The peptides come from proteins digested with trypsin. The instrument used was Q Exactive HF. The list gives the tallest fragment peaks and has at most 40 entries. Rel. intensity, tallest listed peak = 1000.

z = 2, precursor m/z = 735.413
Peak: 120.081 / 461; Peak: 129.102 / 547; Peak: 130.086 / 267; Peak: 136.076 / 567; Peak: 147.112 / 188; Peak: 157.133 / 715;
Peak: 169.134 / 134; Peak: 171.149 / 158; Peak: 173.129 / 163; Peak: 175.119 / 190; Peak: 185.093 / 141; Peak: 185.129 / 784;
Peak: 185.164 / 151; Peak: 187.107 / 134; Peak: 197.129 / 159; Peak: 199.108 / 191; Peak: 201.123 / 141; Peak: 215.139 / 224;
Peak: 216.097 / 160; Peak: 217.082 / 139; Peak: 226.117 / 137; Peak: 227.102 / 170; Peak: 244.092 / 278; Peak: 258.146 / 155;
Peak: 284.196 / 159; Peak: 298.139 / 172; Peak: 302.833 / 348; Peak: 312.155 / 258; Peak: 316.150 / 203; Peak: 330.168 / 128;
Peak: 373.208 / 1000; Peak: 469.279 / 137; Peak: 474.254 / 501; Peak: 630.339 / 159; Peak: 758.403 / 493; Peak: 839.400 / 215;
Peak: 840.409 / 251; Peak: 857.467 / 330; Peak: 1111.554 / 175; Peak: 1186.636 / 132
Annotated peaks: 147.112 [y1+], 373.208 [y3+], 474.254 [y4+], 630.339 [y6+], 758.403 [y8+], 857.467 [y9+], 1186.636 [y12+], 185.129 [b2+], 284.196 [b3+], 129.102 [y1-H2O+], 130.086 [y1-NH3+], 258.146 [y2-H2O+], 157.133 [a2+], 173.129 [VT-CO internal], 197.129 [TL-H2O internal], 199.108 [TP internal], 201.123 [VT internal], 215.139 [TL internal], 217.082 [DT internal], 227.102 [PE internal], 298.139 [VDT-H2O internal], 312.155 [DTL-H2O internal], 316.150 [VDT internal], 330.168 [DTL internal]
Potential peptides: {"ALVDTLVGAGVTPEK": "99%"}
Molecular formula: C65H112N16O22
Share of listed intensity explained: 67%
Bond coverage: 8 of 14